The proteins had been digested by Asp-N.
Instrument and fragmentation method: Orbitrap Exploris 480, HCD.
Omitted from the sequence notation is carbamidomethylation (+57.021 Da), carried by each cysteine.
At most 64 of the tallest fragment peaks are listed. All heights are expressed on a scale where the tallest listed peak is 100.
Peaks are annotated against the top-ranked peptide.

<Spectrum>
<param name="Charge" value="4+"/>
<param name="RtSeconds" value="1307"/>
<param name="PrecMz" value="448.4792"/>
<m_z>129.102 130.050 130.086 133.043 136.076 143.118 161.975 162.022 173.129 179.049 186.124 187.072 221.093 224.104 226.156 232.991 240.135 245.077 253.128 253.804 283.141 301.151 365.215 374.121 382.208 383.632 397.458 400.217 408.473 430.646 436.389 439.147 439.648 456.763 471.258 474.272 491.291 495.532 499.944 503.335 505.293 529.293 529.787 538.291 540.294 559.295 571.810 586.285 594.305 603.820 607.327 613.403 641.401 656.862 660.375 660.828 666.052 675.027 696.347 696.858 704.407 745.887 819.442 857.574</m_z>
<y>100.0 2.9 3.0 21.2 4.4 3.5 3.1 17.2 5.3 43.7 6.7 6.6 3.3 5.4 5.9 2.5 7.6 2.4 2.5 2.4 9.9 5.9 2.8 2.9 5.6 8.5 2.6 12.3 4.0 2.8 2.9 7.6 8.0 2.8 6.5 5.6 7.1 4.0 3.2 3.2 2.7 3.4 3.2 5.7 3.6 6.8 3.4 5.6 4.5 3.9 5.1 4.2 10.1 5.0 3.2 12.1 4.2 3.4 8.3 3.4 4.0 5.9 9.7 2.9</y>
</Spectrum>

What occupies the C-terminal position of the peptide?
Cysteine, written C.

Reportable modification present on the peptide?
No, nothing to report.

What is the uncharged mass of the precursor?
1789.888 Da; that is (m/z − 1.00728) times 4.

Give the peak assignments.
179.049 y1 | 819.442 y7 | 474.272 y8^2+ | 660.828 y11^2+ | 696.347 y12^2+ | 745.887 y13^2+ | 540.294 y14^3+ | 559.295 y15^3+ | 301.151 b3 | 400.217 b4 | 471.258 b5 | 586.285 b6 | 538.291 b15^3+ | 529.787 y9-H2O^2+ | 594.305 y10-H2O^2+ | 283.141 b3-H2O | 382.208 b4-H2O | 374.121 int(DEE) | 641.401 int(PKKSSL) | 133.043 C(cam) immonium

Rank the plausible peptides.
DGKVADEEKPKKSSLC, 99%

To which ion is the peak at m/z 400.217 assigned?
m/z 400.217 is assigned as b4, that is, the first 4 residues (DGKV), charge 1+.